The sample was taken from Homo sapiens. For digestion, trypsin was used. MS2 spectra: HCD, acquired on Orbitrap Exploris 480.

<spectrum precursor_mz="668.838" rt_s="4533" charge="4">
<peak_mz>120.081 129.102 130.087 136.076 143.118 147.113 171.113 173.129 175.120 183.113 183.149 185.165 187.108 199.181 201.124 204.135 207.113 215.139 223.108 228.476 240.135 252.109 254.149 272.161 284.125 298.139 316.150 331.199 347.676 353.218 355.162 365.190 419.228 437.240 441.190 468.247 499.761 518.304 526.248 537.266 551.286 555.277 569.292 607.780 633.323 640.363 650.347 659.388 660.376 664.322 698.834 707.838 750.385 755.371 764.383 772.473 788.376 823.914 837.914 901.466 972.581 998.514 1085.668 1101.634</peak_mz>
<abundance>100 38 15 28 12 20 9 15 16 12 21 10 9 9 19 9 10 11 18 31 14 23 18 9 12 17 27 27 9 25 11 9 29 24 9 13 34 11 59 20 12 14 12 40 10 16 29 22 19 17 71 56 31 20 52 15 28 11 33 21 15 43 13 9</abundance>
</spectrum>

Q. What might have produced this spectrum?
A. RHREDIEDYISLFPLDDVQPSK
Assignment confidence: near certain
Runners-up: none close

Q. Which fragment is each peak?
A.
ion	m/z
y1 +K	147.113
y3 +PS	331.199
y7	788.376
y8 +L	901.466
y9 +P	998.514
y9 2+	499.761
b5 2+	347.676
b8 2+ +IED	526.248
b9 2+ +Y	607.780
b10 2+ +I	664.322
b11 2+ +S	707.838
b12 2+ +L	764.383
b13 2+ +F	837.914
y1-H2O	129.102
y1-NH3	130.087
b11-H2O 2+	698.834
b12-H2O 2+	755.371
int(IS-CO)	173.129
int(IS-H2O)	183.113
int(IS)	201.124
imm. F	120.081
imm. Y	136.076

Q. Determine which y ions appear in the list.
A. y1, y3, y7, y8 and y9.

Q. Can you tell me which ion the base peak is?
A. m/z 120.081 is imm. F: the immonium ion of phenylalanine.